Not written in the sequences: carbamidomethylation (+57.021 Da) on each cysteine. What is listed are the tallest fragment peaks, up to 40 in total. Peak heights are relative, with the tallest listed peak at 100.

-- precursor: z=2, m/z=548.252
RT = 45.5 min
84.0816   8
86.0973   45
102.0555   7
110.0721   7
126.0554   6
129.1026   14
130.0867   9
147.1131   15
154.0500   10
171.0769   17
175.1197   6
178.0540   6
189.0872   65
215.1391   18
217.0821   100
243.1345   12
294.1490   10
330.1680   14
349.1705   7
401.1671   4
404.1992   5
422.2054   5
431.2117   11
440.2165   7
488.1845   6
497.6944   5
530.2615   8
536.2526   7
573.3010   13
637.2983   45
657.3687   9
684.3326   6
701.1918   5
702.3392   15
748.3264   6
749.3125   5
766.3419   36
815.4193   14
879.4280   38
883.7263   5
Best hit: SELETNQM(+15.99)K
Probability: 99%
Calculated mass: 1094.4914 Da | Share of listed intensity explained: 81% | Source protein: ABC transporter ATP-binding protein ARB1 (ARB1, P40024) | Taxon: Saccharomyces cerevisiae
Labelled peaks: 84.08 = immonium K-NH3 | 86.10 = immonium L/I | 102.06 = immonium E | 129.10 = y1-H2O | 130.09 = y1-NH3 | 147.11 = y1 | 189.09 = a2 | 215.14 = EL-CO internal | 217.08 = b2 | 243.13 = EL internal | 294.15 = y2 | 330.17 = b3 | 404.20 = y3-H2O | 422.21 = y3 | 431.21 = y7-H2O²⁺ | 440.22 = y7²⁺ | 536.25 = y4 | 573.30 = y5-CH4SO | 637.30 = y5 | 702.34 = y6-CH4SO | 748.33 = y6-H2O | 749.31 = y6-NH3 | 766.34 = y6 | 879.43 = y7

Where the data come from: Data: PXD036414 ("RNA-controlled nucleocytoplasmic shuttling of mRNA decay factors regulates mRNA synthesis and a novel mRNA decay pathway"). This sample is of Saccharomyces cerevisiae origin. Enzymatic digestion was performed using trypsin. Recorded with HCD fragmentation (instrument: Q Exactive).